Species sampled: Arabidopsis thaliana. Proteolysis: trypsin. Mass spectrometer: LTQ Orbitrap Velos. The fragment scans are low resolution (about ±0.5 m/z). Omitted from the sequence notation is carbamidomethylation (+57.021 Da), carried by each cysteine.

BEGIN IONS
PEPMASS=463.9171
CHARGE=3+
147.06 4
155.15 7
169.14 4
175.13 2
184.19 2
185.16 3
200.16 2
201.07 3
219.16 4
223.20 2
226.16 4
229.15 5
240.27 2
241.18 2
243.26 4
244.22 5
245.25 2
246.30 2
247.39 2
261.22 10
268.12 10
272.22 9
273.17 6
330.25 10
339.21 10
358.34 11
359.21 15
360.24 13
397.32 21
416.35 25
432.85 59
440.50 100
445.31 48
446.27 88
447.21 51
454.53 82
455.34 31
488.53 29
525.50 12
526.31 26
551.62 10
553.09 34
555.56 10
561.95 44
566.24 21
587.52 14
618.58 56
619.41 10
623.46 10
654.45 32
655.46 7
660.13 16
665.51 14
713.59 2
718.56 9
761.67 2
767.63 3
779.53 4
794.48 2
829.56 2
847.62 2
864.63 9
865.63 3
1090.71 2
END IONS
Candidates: {"[Delta:H(2)C(2)]-AGLEEPLEQIHK": "favoured"}
Peak labels: 147.06 y1 | 155.15 b2 | 240.27 a3 | 268.12 b3 | 397.32 y3 or b4 | 432.85 y7²⁺ | 488.53 b9-H2O²⁺ or y8-H2O²⁺ | 525.50 y4 | 526.31 b5 | 561.95 y9²⁺ | 618.58 y10²⁺ | 623.46 b6 | 654.45 y5 | 655.46 y5 isotope | 767.63 y6 | 864.63 y7